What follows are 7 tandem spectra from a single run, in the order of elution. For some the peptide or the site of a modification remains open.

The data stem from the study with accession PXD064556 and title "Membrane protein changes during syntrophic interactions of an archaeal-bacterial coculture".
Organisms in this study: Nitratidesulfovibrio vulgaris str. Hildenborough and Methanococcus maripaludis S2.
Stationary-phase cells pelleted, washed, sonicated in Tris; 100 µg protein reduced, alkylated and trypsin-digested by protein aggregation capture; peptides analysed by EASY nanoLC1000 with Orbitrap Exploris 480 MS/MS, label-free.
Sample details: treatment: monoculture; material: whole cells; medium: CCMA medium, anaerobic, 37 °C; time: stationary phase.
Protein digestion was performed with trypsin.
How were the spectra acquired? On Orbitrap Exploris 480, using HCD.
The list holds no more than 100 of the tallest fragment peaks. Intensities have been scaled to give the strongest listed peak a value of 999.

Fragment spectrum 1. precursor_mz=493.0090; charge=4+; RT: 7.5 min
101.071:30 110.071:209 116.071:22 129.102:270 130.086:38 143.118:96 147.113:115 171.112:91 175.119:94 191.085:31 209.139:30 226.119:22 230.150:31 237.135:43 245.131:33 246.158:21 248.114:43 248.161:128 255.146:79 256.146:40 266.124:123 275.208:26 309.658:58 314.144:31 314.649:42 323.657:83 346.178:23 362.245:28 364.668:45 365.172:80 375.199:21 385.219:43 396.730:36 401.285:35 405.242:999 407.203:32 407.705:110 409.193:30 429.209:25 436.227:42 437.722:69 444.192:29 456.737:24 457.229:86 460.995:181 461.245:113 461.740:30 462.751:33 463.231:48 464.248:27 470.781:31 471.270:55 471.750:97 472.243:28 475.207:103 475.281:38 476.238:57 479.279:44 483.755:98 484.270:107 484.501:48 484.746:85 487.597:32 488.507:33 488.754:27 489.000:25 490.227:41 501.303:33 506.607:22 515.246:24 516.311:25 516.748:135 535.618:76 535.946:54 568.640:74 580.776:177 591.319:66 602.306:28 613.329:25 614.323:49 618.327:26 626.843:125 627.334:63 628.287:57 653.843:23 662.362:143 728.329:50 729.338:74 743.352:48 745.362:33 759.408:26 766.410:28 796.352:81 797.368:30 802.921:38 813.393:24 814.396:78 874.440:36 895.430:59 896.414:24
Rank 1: GAHVSGHAAKEDHRDILR
Estimated probability: 0.99
Explained intensity: 47%; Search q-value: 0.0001; Protein match: Ribonuclease J (rnj, Q6M173); Neutral mass: 1968.007 Da
Peak labels: y6 2+ = 405.242, imm(H) = 110.071, y16 4+ = 460.995, b12 2+ = 580.776, y11 2+ = 662.362, y10 2+ = 626.843, b3 = 266.124, y16 4+ 13C = 461.245, y1 = 175.119, b7 2+ = 323.657, y14 3+ = 535.618, y15 3+ = 568.640, y9 2+ = 591.319, b7-H2O = 628.287, y16 3+ = 614.323, b3-H2O = 248.114, int. HV = 237.135, int. RDI = 385.219, b7-H2O 2+ = 314.649, y14 2+ = 802.921, y6-NH3 2+ = 396.730, y3 = 401.285, p-H2O 4+ = 488.507, y7 2+ = 462.751, y12 3+ = 487.597, a2 = 101.071, int. DHR = 409.193, int. HV-CO = 209.139, p-NH3 4+ = 488.754, y10-NH3 2+ = 618.327, y13 2+ = 759.408, y4 = 516.311, p-NH3 4+ 13C = 489.000, y11-NH3 2+ = 653.843, y13 3+ = 506.607

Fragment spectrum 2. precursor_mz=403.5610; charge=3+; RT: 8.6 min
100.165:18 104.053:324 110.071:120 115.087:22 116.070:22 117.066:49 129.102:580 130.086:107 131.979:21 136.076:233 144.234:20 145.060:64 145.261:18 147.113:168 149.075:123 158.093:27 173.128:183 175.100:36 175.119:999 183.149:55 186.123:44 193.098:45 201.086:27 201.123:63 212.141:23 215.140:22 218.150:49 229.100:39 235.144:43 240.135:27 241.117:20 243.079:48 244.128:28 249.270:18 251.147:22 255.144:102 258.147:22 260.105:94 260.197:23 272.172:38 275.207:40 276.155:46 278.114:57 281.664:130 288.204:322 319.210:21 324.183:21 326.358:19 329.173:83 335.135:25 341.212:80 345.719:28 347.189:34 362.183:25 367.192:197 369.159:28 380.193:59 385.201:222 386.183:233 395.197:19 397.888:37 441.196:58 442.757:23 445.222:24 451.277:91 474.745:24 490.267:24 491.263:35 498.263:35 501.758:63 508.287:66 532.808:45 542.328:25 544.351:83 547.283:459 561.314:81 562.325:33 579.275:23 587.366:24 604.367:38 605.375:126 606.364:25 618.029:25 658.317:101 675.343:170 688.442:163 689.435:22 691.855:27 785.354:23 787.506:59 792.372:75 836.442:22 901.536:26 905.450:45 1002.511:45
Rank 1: SGYNVGIDKKK
Estimated probability: 0.45
Not ruled out: SGYNVGLDKKK (prob. 0.45)
Neutral mass: 1207.661 Da
Peak labels for the first candidate: y1-H2O = 129.102, imm(Y) = 136.076, y1 = 147.113, y6 = 688.442, y1-NH3 = 130.086, y8 2+ = 451.277, y10 2+ = 561.314, b2 = 145.060, y7 = 787.506, a2 = 117.066, y9 2+ = 532.808, y2 = 275.207, p-NH3 3+ = 397.888, y8 = 901.536, y8-NH3 2+ = 442.757

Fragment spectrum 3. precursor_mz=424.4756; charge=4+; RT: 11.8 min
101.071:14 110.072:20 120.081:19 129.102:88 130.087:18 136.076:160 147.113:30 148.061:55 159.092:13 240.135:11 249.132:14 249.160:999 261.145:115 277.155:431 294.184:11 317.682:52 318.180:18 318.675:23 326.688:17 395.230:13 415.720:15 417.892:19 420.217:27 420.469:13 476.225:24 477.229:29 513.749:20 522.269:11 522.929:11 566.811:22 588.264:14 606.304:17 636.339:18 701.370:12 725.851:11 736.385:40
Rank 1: KVQEKWEDEKTFK
Estimated probability: 0.90
Explained intensity: 34%; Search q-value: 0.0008; Protein match: Valine--tRNA ligase (valS, Q6LZP0); Neutral mass: 1693.873 Da
Peak labels: y2-NH3 = 277.155, y1-H2O = 129.102, y5-H2O 2+ = 317.682, y1 = 147.113, p-NH3 4+ = 420.217, b8-NH3 2+ = 513.749, imm(F) = 120.081, y5-NH3 2+ = 318.180, y1-NH3 = 130.087, y5 2+ = 326.688, imm(Q) = 101.071, p-NH3 4+ 13C = 420.469, y3 = 395.230, imm(W) = 159.092, y2 = 294.184, y11-NH3 2+ = 725.851, y12 3+ = 522.929, b8 2+ = 522.269

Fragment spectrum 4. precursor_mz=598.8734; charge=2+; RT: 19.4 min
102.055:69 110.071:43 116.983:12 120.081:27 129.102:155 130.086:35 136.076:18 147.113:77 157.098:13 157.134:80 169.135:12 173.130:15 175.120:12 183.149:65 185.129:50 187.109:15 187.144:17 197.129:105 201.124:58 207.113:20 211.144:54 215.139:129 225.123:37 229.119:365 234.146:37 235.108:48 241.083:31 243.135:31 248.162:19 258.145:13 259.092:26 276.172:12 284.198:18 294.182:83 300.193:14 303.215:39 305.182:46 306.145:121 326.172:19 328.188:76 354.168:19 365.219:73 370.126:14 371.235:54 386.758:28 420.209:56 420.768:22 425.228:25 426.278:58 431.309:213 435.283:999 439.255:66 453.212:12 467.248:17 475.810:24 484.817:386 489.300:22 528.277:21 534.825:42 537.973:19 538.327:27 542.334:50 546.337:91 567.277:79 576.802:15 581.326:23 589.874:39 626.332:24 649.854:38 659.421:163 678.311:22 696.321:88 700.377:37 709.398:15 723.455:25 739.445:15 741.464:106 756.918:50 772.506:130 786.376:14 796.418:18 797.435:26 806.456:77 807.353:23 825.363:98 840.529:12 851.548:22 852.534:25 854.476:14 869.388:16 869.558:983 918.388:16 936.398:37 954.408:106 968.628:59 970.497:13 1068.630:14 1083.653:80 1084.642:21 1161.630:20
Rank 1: IDVPLIDKRK
Estimated probability: 0.99
Explained intensity: 64%; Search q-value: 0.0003; Protein match: Translation initiation factor 5A (eif5a, Q6LYN8); Neutral mass: 1195.732 Da
Peak labels: y7 2+ = 435.283, y7 = 869.558, y8 2+ = 484.817, b2 = 229.119, y3 = 431.309, y5 = 659.421, y1-H2O = 129.102, y6 = 772.506, int. VP = 197.129, y4 = 546.337, y9 = 1083.653, y1 = 147.113, b3 = 328.188, b8-NH3 2+ = 439.255, int. PL-CO = 183.149, y8 = 968.628, y7-H2O 2+ = 426.278, a2 = 201.124, int. PL = 211.144, y9 2+ = 542.334, y2 = 303.215, p-H2O 2+ = 589.874, y1-NH3 = 130.086, y6 2+ = 386.758, b5 = 538.327, int. PLIDKR = 723.455, y7-NH3 = 852.534, y8-H2O 2+ = 475.810, y7-H2O = 851.548, a3 = 300.193, int. VP-CO = 169.135
Likely interfering peptide: ELEEEFDASK, 2+, precursor 598.77. Ions: y2 = 234.146, b2 = 243.135, y3 = 305.182, y4 = 420.209, y5 = 567.277, y6 = 696.321, y7 = 825.363, y8 = 954.408

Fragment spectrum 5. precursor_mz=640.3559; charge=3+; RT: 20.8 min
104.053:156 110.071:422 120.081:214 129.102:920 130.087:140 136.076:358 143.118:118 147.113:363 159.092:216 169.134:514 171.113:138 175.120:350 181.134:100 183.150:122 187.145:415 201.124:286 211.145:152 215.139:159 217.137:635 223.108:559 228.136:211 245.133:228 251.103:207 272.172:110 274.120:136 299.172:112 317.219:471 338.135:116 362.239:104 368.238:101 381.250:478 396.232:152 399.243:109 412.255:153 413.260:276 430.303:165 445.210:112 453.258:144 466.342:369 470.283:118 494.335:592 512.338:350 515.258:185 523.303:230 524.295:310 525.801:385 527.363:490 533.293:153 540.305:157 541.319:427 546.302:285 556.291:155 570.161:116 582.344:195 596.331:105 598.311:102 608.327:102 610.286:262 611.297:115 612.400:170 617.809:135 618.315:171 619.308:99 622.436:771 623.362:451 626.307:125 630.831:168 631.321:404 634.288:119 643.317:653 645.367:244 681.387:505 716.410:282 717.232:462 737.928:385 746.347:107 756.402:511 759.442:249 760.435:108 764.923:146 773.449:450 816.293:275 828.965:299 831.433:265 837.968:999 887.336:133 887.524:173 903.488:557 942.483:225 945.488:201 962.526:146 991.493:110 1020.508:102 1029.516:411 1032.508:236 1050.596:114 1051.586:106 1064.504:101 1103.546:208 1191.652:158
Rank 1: LMEALGITKDELKDSKK
Estimated probability: 0.99
Explained intensity: 25%; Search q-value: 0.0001; Protein match: DNA polymerase (dnaB, Q6M091); Neutral mass: 1918.046 Da
Peak labels: y15 2+ = 837.968, y1-H2O = 129.102, a2 = 217.137, y16 2+ = 903.488, y12 2+ = 681.387, y14 2+ = 773.449, y13 2+ = 737.928, y1 = 147.113, y15-H2O 2+ = 828.965, b2 = 245.133, y8-NH3 = 945.488, y10 = 1191.652, imm(M) = 104.053, y14-NH3 2+ = 764.923, y8 = 962.526, y1-NH3 = 130.087, b4 = 445.210, y10 2+ = 596.331, y3 = 362.239
Likely interfering peptide: SYSWLSTGNHK, 2+, precursor 640.31. Ions: b2 = 251.103, b3 = 338.135, y6 = 643.317, y7 = 756.402, y8 = 942.483, y9 = 1029.516

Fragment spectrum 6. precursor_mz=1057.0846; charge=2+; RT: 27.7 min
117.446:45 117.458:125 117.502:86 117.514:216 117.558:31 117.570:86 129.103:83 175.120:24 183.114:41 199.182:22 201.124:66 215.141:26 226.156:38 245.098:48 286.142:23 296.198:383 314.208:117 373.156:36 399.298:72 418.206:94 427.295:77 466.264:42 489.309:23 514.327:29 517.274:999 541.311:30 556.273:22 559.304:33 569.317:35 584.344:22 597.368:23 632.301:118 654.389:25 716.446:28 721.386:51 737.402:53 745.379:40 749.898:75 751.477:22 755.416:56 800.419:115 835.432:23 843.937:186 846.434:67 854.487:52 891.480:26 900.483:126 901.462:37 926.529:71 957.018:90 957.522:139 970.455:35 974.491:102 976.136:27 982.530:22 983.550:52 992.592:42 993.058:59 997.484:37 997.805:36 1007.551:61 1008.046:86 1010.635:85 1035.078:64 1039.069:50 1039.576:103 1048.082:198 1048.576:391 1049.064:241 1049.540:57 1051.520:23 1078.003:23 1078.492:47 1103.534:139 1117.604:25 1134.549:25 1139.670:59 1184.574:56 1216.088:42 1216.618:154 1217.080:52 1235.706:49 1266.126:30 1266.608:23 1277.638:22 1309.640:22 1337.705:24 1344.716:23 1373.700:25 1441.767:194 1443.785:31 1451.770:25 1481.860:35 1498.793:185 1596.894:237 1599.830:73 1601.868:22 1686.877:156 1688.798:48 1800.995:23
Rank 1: VTLISTGPKLEQTIDVRNE
Estimated probability: 0.99
Explained intensity: 67%; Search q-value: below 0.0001; Protein match: Adenylosuccinate synthetase (purA, Q6LXC0); Neutral mass: 2112.155 Da
Peak labels: y4 = 517.274, p-NH3 2+ = 1048.576, b3-H2O = 296.198, b15 = 1596.894, p-H2O 2+ = 1048.082, y12 = 1441.767, y15 2+ = 843.937, y13 = 1498.793, y15 = 1686.877, y10 = 1216.618, y9 = 1103.534, y17 2+ 13C = 957.522, y16 2+ = 900.483, y5 = 632.301, b3 = 314.208, y14 2+ = 800.419, y8 = 974.491, y3 = 418.206, y17 2+ = 957.018, y18 2+ 13C = 1008.046, b10 = 1010.635, b4 = 427.295, y13 2+ = 749.898, y14 = 1599.830, a4 = 399.298, b17 2+ = 926.529, y7 = 846.434, b2 = 201.124, y18 2+ = 1007.551, b11 = 1139.670, b18 2+ = 983.550, y12 2+ = 721.386, b2-H2O = 183.114, y6 = 745.379, int. PK = 226.156, b14 = 1481.860, b5 = 514.327, y16-H2O 2+ = 891.480, int. TL = 215.141, b7-H2O = 654.389, y11 = 1344.716, y15-NH3 2+ = 835.432, b6-H2O = 597.368

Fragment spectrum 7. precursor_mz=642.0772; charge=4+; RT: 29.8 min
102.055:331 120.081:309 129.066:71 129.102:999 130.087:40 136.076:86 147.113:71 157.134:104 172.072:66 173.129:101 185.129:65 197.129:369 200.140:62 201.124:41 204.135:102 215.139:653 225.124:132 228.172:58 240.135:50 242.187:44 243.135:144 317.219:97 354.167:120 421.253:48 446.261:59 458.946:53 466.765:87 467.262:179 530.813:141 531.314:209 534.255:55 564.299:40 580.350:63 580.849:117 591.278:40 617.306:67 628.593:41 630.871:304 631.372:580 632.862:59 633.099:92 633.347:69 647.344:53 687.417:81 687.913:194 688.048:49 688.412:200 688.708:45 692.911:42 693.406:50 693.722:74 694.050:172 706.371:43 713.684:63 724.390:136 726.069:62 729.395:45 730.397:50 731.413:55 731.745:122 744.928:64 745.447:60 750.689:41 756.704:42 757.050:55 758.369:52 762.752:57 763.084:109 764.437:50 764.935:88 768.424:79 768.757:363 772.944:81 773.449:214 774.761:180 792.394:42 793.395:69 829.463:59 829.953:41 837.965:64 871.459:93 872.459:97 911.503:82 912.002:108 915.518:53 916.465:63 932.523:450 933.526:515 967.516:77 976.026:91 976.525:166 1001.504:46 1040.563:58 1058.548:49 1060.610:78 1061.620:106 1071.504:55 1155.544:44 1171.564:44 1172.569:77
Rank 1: ALIESGYEKNQVFGLGTHLDSMR
Estimated probability: 0.90
Explained intensity: 10%; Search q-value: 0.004; Protein match: Malate dehydrogenase (mdh, Q6LZI3); Neutral mass: 2564.280 Da
Peak labels: imm(E) = 102.055, imm(F) = 120.081, a2 = 157.134, imm(Y) = 136.076, b11 2+ = 617.306, b2 = 185.129, y16 2+ = 916.465, y19 3+ = 713.684, y6 = 758.369, y20 3+ = 756.704